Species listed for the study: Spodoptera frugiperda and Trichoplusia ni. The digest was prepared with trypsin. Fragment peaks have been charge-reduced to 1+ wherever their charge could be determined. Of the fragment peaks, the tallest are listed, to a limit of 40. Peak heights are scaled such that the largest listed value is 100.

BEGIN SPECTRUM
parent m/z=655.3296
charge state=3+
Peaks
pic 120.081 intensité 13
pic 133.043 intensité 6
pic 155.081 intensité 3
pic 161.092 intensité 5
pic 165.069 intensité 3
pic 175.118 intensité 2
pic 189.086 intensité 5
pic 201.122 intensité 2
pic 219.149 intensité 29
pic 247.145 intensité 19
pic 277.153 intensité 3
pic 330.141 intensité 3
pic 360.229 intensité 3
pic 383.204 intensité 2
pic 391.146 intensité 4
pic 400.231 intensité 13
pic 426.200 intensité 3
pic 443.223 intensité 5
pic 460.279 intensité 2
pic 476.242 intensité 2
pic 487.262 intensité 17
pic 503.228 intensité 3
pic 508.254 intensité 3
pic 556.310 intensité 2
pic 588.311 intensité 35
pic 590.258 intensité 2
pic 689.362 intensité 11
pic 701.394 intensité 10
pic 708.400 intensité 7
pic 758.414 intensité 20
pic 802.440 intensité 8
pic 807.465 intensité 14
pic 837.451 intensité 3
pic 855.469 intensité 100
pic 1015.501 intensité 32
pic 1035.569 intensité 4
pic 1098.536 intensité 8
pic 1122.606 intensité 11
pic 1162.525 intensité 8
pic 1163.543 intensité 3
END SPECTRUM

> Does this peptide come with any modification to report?
Yes: oxidation on M9 and carbamidomethylation on C10.

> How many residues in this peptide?
Its length is 19 residues.

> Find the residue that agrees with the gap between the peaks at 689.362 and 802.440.
Observed 113.078, residue mass 113.084, matched to leucine or isoleucine (L/I).

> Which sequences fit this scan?
FVLSGANIM(ox)C(cam)PGLTSPGAR, 0.99

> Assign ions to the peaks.
y9 = 855.47; y6 = 588.31; y10 = 1015.50; a2 = 219.15; y8 = 758.41; b2 = 247.15; y5 = 487.26; imm F = 120.08; y4 = 400.23; b7 = 689.36; y7 = 701.39; y11-CH4SO = 1098.54; b8 = 802.44; y11 = 1162.53; imm C(cam) = 133.04; int(TS-CO) = 161.09; int(TS) = 189.09; int(SGAN) = 330.14; b3 = 360.23; int(PG) = 155.08; y10 2+ = 508.25; y9-H2O = 837.45; int(LS) = 201.12; y1 = 175.12; y4-NH3 = 383.20

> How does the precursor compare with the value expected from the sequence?
The computed m/z is 655.3291; the error is therefore +0.7 ppm.